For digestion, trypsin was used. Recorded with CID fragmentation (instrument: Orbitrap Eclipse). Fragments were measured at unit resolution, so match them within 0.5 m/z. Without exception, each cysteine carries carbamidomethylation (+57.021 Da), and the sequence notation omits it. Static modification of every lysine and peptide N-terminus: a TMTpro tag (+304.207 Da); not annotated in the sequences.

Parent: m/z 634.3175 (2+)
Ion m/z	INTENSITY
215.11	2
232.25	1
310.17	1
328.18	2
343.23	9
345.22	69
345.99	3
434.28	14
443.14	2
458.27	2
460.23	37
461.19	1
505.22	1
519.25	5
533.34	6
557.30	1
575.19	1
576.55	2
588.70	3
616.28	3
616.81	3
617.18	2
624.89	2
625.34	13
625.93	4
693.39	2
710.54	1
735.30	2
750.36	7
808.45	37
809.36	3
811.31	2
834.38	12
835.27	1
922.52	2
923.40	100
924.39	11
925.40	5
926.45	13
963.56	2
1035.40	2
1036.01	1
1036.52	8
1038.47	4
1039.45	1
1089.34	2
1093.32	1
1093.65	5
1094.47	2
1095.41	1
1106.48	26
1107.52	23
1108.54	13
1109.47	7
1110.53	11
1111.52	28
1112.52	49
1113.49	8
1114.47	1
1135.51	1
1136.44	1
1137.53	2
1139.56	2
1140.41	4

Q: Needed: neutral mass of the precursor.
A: Applying (m/z − 1.00728) × 2 yields 1266.620 Da.

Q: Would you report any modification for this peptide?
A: None to report.

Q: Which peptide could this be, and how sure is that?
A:
#1 EVCDDLGR: very strong, 99%

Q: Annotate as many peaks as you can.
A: 215.11 [y2-NH3], 328.18 [y3-NH3], 345.22 [y3], 434.28 [b1], 460.23 [y4], 461.19 [y4 13C], 533.34 [b2], 625.34 [prec-H2O++], 735.30 [y6], 808.45 [b4], 809.36 [b4 13C], 834.38 [y7], 835.27 [y7 13C], 923.40 [b5], 924.39 [b5 13C], 1036.52 [b6], 1093.65 [b7], 1094.47 [b7 13C]

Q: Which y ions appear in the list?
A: y3, y4, y6 and y7.

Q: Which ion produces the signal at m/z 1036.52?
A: m/z 1036.52 is assigned as b6, that is, the first 6 residues (EVCDDL), charge 1+.